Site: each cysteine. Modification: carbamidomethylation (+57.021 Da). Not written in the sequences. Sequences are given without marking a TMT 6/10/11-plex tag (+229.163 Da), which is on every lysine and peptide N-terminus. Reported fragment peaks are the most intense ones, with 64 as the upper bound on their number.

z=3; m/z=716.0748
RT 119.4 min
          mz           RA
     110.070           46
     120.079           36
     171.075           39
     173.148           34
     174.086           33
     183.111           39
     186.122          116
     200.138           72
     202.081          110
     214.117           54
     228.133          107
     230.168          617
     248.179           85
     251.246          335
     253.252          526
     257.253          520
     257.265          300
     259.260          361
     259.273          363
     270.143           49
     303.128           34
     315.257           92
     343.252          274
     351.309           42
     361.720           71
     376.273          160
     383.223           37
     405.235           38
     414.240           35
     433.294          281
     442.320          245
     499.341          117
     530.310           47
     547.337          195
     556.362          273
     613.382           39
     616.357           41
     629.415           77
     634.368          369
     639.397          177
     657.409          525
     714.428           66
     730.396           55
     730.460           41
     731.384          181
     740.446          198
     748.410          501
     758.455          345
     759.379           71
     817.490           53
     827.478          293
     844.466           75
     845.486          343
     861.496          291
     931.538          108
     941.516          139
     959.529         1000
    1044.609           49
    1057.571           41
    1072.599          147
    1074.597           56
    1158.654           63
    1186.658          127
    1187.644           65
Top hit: IVGGTTSNINVLNSNGK [99%]
Modified residues: only the fixed ones; Elemental formula: C86[13C]8H162N24[15N]2O30; Calculated monoisotopic mass: 2145.2159 Da; Error: -6.2 ppm; Bonds covered: 16 of 16; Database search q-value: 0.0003; From protein: Hemicentin (MGAL_10B047027, A0A8B6FU41); Location: 1884-1900; Neutral mass: 2145.203 Da; Order not shown by the fragments: none
Labelled peaks: SN-28 internal = 174.086 | NV-28 internal = 186.122 | NI-28 internal = 200.138 | SN internal = 202.081 | NV internal = 214.117 | NI internal = 228.133 | cleaved tag = 230.168 | TSN internal = 303.128 | a1 = 315.257 | b1 = 343.252 | y1 = 376.273 | y2 = 433.294 | b2 = 442.320 | b3 = 499.341 | y3-17 = 530.310 | y3 = 547.337 | b4 = 556.362 | y4-18 = 616.357 | a5 = 629.415 | y4 = 634.368 | b5-18 = 639.397 | b5 = 657.409 | y5-18 = 730.396 | a6 = 730.460 | y5-17 = 731.384 | b6-18 = 740.446 | y5 = 748.410 | b6 = 758.455 | a7 = 817.490 | b7-18 = 827.478 | y6-17 = 844.466 | b7 = 845.486 | y6 = 861.496 | a8 = 931.538 | b8-18 = 941.516 | b8 = 959.529 | y8-17 = 1057.571 | y8 = 1074.597 | a10 = 1158.654 | b10 = 1186.658

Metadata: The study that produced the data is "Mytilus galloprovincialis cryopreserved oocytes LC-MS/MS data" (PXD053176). In terms of species, the sample is from Mytilus galloprovincialis. Proteolysis: trypsin. Instrument = LTQ Orbitrap Elite.